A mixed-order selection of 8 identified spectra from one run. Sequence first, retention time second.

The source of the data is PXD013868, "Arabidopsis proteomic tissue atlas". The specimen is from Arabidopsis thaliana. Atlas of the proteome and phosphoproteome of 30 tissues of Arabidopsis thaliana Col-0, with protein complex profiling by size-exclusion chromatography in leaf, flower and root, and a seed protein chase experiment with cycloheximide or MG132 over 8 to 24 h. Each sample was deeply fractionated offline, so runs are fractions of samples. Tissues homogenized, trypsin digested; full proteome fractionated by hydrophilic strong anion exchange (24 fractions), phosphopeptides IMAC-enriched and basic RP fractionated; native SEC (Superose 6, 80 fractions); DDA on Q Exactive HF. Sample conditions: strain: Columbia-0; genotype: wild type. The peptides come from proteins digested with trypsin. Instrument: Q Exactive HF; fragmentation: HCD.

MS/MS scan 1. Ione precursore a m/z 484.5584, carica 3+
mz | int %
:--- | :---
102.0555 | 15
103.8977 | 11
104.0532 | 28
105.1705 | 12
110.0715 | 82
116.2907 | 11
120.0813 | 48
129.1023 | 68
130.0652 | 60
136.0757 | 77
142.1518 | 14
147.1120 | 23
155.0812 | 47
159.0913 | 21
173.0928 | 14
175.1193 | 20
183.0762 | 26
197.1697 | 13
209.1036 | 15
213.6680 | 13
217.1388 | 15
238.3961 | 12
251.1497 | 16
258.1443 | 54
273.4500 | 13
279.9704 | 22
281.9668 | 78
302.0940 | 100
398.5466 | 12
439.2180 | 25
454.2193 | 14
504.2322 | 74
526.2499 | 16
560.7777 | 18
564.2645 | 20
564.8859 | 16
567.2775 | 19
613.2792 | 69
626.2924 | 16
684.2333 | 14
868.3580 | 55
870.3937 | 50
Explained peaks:
mz,ion
102.0555,a1
104.0532,immonium M
110.0715,immonium H
129.1023,y1-H2O
136.0757,immonium Y
147.1120,y1
159.0913,immonium W
173.0928,a2
183.0762,b2-H2O
209.1036,internal HA
251.1497,internal IH
258.1443,y2-H2O
439.2180,y3
504.2322,y8(2+)
526.2499,y4
560.7777,y9(2+)
564.2645,b5-H2O
613.2792,y5
626.2924,y10(2+)
870.3937,y7
Candidate peptides:
1. EAMIHAWSSYEK (confidence 99%)
tR = 60.7 min

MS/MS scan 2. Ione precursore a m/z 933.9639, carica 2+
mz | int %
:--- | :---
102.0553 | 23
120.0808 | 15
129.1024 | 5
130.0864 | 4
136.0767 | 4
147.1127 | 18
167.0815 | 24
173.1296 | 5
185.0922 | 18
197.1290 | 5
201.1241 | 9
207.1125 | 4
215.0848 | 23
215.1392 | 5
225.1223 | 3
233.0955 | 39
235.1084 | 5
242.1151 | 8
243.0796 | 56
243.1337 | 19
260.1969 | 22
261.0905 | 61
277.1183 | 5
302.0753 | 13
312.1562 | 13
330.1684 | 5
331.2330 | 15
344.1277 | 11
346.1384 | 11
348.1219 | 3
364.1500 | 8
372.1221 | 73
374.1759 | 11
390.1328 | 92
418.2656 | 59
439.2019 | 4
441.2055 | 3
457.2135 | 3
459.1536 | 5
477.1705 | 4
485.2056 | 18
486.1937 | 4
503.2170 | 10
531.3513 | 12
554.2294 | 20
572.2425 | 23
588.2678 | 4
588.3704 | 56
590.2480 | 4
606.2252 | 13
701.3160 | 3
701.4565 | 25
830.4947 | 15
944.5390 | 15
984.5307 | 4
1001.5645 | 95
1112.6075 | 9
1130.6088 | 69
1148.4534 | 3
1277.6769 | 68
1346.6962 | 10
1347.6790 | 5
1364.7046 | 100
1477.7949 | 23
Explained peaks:
mz,ion
102.0553,a1
120.0808,immonium F
129.1024,y1-H2O
130.0864,y1-NH3
147.1127,y1
173.1296,internal LS-CO
201.1241,internal LS
207.1125,internal SF-CO
215.1392,internal EL-CO
225.1223,internal EL-H2O
233.0955,a2
235.1084,internal SF
243.0796,b2-H2O
243.1337,internal EL
260.1969,y2
261.0905,b2
277.1183,internal FE
312.1562,internal ELS-H2O
330.1684,internal ELS
331.2330,y3
346.1384,internal SFE-H2O
364.1500,internal SFE
372.1221,b3-H2O
374.1759,internal MEL
390.1328,b3
418.2656,y4
485.2056,b4-H2O
503.2170,b4
531.3513,y5
572.2425,b5-H2O
588.3704,y6
590.2480,b5
701.4565,y7
830.4947,y8
944.5390,y9
984.5307,y10-NH3
1001.5645,y10
1130.6088,y11
1148.4534,b10-H2O
1277.6769,y12
1346.6962,y13-H2O
1347.6790,y13-NH3
1364.7046,y13
1477.7949,y14
Candidate peptides:
1. EMELSFEGNELGLSALK (confidence 99%)
tR = 101.3 min

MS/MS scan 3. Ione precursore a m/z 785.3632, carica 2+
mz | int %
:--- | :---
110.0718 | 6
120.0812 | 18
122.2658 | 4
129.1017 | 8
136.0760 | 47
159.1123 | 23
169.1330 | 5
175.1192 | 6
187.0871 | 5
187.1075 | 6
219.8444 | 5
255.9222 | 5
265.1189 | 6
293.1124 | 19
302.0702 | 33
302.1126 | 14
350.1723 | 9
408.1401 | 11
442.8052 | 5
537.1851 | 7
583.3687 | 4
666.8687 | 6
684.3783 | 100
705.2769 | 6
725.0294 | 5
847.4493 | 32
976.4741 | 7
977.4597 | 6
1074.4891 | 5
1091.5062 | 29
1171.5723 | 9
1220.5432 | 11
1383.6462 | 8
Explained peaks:
mz,ion
136.0760,immonium Y
159.1123,a2
175.1192,y1
187.1075,b2
265.1189,internal YE-CO
293.1124,internal YE
350.1723,b3
408.1401,internal YED
537.1851,internal YEDE
684.3783,y6
705.2769,b6-H2O
847.4493,y7
976.4741,y8
1074.4891,y9-NH3
1091.5062,y9
1220.5432,y10
Candidate peptides:
1. SVYEDEYPQGQVR (confidence 99%)
tR = 46.9 min

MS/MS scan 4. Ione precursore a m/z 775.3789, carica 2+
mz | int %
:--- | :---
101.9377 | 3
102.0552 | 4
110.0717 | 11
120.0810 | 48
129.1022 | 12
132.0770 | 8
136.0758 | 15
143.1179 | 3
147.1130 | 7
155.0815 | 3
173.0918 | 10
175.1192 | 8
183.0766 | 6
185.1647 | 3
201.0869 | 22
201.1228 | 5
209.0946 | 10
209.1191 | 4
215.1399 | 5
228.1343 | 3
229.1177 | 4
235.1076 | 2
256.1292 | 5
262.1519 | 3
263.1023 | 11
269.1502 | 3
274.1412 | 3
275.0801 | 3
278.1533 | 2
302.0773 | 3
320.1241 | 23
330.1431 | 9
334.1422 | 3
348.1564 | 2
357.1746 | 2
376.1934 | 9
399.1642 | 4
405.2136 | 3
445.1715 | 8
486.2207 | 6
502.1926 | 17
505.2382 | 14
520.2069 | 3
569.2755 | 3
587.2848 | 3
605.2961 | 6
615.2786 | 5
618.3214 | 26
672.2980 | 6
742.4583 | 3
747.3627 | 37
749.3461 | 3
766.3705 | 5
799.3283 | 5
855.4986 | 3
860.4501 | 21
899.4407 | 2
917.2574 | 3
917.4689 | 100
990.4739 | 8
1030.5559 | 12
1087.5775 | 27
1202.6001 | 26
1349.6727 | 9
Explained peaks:
mz,ion
102.0552,a1
120.0810,immonium F
173.0918,a2
175.1192,y1
183.0766,b2-H2O
201.0869,b2
228.1343,internal GLG
235.1076,internal FD-CO
262.1519,y2
263.1023,internal FD
320.1241,internal FDG
330.1431,b3-H2O
334.1422,internal AFD
348.1564,b3
357.1746,internal LEN
376.1934,y3
445.1715,b4-H2O
486.2207,internal ELEN
502.1926,b5-H2O
505.2382,y4
520.2069,b5
615.2786,b6-H2O
618.3214,y5
672.2980,b7-H2O
747.3627,y6
766.3705,p-H2O(2+)
860.4501,y7
917.4689,y8
1030.5559,y9
1087.5775,y10
1202.6001,y11
1349.6727,y12
Candidate peptides:
1. EAFDGLGLELENSR (confidence 99%)
tR = 88.2 min

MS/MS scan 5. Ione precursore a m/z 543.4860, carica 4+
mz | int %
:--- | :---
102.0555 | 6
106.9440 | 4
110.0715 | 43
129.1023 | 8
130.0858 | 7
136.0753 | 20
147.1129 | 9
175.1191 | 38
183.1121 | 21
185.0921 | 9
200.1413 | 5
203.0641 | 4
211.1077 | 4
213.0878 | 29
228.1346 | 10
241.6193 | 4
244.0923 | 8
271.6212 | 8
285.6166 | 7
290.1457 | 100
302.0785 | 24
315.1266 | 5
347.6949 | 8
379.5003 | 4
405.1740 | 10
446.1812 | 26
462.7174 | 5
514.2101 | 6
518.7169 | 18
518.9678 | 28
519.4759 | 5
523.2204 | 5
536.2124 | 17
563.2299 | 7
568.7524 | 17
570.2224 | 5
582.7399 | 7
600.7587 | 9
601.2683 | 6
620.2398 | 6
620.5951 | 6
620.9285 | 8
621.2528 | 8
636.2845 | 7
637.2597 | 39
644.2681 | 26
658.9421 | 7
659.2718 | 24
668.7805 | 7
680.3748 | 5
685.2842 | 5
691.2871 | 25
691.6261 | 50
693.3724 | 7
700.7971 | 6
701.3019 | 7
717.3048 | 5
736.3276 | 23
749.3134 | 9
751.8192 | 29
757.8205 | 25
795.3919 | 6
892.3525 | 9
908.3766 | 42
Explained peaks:
mz,ion
110.0715,immonium H
136.0753,immonium Y
175.1191,y1
185.0921,internal PD-CO
213.0878,internal PD
290.1457,y2
405.1740,y3
446.1812,y8-NH3(2+)
518.7169,y19(4+)
518.9678,y19(4+)+i
523.2204,y9(2+)
536.2124,y4
620.2398,y5-NH3
620.5951,y17(3+)
620.9285,y17(3+)+i
637.2597,y5
644.2681,y12(2+)
658.9421,y18(3+)
691.2871,y19(3+)
691.6261,y19(3+)+i
736.3276,y6
751.8192,y14(2+)
908.3766,y8
Candidate peptides:
1. VPDYGHSQGQGHGDVTMDDR (confidence 99%)
tR = 36.4 min

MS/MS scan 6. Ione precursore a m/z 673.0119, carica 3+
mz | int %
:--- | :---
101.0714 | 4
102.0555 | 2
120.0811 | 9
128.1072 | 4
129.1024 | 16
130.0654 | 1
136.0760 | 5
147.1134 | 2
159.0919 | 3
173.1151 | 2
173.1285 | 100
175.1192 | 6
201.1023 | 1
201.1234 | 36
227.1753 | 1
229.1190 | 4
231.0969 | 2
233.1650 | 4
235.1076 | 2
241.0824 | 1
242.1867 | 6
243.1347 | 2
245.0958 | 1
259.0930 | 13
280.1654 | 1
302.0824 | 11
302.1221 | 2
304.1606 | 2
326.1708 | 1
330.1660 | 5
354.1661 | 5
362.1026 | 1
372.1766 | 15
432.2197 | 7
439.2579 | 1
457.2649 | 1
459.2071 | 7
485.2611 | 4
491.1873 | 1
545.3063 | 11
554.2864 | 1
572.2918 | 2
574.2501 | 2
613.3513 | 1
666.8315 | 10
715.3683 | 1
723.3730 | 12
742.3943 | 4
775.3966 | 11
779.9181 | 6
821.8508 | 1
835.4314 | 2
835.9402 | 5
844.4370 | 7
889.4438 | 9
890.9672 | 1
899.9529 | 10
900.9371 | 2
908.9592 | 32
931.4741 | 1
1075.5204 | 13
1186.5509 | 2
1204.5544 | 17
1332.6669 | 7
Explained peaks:
mz,ion
101.0714,immonium Q
102.0555,immonium E
159.0919,immonium W
173.1285,a2
175.1192,y1
201.1234,b2
227.1753,internal II
229.1190,internal VE
231.0969,internal TE
241.0824,internal EE-H2O
242.1867,internal IK
243.1347,internal EI
259.0930,internal EE
304.1606,y2
330.1660,b3
354.1661,internal EEI-H2O
372.1766,internal EEI
432.2197,y3
459.2071,b4
485.2611,internal EEII
545.3063,y4
554.2864,b5-H2O
572.2918,b5
666.8315,y10(2+)
723.3730,y11(2+)
775.3966,y6
779.9181,y12(2+)
835.4314,y13-H2O(2+)
844.4370,y13(2+)
889.4438,y7
899.9529,y14-H2O(2+)
908.9592,y14(2+)
1075.5204,y8
1186.5509,y9-H2O
1204.5544,y9
1332.6669,y10
Candidate peptides:
1. TVEEIIKEWNTELQER (confidence 99%)
tR = 104.5 min

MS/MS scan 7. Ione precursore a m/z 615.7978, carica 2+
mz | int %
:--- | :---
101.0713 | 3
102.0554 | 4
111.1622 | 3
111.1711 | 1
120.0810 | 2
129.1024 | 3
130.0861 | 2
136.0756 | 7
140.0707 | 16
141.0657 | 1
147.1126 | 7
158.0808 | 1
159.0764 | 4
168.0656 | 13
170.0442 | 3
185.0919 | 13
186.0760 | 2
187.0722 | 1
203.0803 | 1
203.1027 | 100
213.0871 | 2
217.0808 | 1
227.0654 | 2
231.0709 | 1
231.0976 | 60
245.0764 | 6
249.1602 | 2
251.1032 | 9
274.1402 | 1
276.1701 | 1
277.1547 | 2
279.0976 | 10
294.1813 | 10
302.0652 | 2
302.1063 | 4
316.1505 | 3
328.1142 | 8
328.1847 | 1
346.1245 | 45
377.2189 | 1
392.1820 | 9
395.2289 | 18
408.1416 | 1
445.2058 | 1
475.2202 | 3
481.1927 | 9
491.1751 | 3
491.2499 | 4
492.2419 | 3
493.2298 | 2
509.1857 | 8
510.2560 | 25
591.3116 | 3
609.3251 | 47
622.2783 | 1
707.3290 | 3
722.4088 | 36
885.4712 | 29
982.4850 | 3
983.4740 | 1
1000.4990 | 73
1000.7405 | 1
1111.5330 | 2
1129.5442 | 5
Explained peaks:
mz,ion
102.0554,immonium E
120.0810,immonium F
129.1024,y1-H2O
130.0861,y1-NH3
136.0756,immonium Y
147.1126,y1
203.1027,a2
213.0871,b2-H2O
217.0808,internal DT
227.0654,internal ED-H2O
231.0976,b2
245.0764,internal ED
251.1032,internal DY-CO
276.1701,y2-H2O
277.1547,y2-NH3
279.0976,internal DY
294.1813,y2
316.1505,internal VDT
328.1142,b3-H2O
328.1847,internal IVD
346.1245,b3
377.2189,y3-H2O
392.1820,internal DYI
395.2289,y3
408.1416,internal EDY
481.1927,a4
491.1751,b4-H2O
491.2499,internal DYIV
492.2419,y4-H2O
493.2298,y4-NH3
509.1857,b4
510.2560,y4
591.3116,y5-H2O
609.3251,y5
622.2783,b5
722.4088,y6
885.4712,y7
982.4850,y8-H2O
983.4740,y8-NH3
1000.4990,y8
1111.5330,y9-H2O
1129.5442,y9
Candidate peptides:
1. TEDYIVDTFK (confidence 99%)
tR = 74.4 min

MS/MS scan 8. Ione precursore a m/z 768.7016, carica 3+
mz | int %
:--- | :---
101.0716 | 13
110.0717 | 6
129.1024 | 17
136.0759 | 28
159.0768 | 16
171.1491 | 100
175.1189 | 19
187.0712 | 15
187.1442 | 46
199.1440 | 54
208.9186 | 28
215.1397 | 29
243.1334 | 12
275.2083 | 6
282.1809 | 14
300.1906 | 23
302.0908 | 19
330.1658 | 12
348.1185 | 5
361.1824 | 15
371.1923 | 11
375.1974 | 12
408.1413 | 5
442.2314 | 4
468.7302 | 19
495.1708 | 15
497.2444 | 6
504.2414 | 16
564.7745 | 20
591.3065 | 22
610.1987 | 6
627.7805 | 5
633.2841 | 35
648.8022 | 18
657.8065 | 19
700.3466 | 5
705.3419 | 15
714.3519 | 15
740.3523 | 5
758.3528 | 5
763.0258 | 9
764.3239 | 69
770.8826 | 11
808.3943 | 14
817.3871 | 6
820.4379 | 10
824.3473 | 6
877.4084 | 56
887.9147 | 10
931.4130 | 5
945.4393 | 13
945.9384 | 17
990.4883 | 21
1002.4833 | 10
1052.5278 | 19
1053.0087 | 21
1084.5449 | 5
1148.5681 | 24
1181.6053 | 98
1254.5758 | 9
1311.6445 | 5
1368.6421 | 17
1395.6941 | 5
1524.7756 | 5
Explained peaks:
mz,ion
101.0716,immonium Q
110.0717,immonium H
136.0759,immonium Y
159.0768,a2
175.1189,y1
187.0712,b2
375.1974,y3
468.7302,b8(2+)
497.2444,b9(2+)
504.2414,y4
633.2841,y5
648.8022,b12-H2O(2+)
657.8065,b12(2+)
705.3419,b13-H2O(2+)
714.3519,b13(2+)
763.0258,p-NH3(3+)
764.3239,y6
770.8826,b14(2+)
808.3943,b7
817.3871,y14(2+)
877.4084,y7
990.4883,y8
1148.5681,y10
1368.6421,y12
Candidate peptides:
1. DADKLQHQGYGTLLMEEAER (confidence 99%)
Likely interfering peptide: VVTIDSYEDVPTYSEESLKK [z=3] - b2 199.1440, y2 275.2083, b3 300.1906, y7 820.4379, y9 1084.5449, y10 1181.6053, y12 1395.6941
tR = 73.2 min